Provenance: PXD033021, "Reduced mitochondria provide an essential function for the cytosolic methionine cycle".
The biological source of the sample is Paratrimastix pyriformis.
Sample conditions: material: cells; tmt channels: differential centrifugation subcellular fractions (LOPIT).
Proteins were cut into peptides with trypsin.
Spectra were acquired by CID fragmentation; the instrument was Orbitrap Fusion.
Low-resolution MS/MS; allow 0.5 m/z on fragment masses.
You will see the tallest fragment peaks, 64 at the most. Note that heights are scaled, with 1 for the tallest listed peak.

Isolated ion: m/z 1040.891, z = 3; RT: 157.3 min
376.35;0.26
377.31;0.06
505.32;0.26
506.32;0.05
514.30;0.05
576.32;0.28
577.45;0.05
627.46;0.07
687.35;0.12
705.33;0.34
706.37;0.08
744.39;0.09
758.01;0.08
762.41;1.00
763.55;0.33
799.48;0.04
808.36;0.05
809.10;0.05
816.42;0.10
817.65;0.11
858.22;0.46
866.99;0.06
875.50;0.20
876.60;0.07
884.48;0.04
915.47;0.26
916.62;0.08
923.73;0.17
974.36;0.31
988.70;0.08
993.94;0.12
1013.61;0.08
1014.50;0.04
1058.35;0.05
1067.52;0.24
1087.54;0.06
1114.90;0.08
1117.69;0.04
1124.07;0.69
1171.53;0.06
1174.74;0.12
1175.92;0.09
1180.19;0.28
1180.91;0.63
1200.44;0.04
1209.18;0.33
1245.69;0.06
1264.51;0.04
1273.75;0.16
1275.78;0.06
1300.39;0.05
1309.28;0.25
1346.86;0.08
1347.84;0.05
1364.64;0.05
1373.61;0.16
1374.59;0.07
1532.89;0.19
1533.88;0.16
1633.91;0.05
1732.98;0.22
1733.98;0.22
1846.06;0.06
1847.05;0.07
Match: [TMT6plex]-TQDIEVGDGTTSVTVLTGELLGEAEK[TMT6plex], secure, 99%
Modified residues: a TMT 6/10/11-plex tag on the N-terminus and a TMT 6/10/11-plex tag on K26 | Calculated monoisotopic mass: 3119.6491 Da | Explained intensity: 76% | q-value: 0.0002 | Protein match: CCT-beta (PAPYR_4665, A0ABQ8UPV6) | Protein positions: 84-109 | Species: Paratrimastix pyriformis | Precursor neutral mass: 3119.651 Da | Stretches of unproven order: T1-I4, G7-D8, G9-T10, T11-V13
Explained peaks: 376.35: y1; 377.31: y1 isotope; 505.32: y2; 506.32: y2 isotope; 576.32: y3; 577.45: y3 isotope; 687.35: b4; 705.33: y4; 706.37: y4 isotope; 744.39: y5-H2O or y12++; 758.01: b13-H2O++; 762.41: y5; 763.55: y5 isotope; 799.48: b5-NH3; 808.36: b14-H2O++; 816.42: b5; 817.65: b14++; 858.22: b15-H2O++; 866.99: b15++; 875.50: y6; 876.60: y6 isotope; 915.47: b6; 916.62: b6 isotope; 923.73: b16++; 974.36: b17++; 988.70: y7; 1067.52: b19++; 1087.54: b8; 1117.69: y8; 1124.07: b20++; 1174.74: y9; 1175.92: y9 isotope; 1180.19: b21++; 1245.69: b10; 1275.78: y10; 1373.61: b25++; 1532.89: b13; 1533.88: b13 isotope; 1633.91: b14; 1732.98: b15; 1733.98: b15 isotope; 1846.06: b16; 1847.05: b16 isotope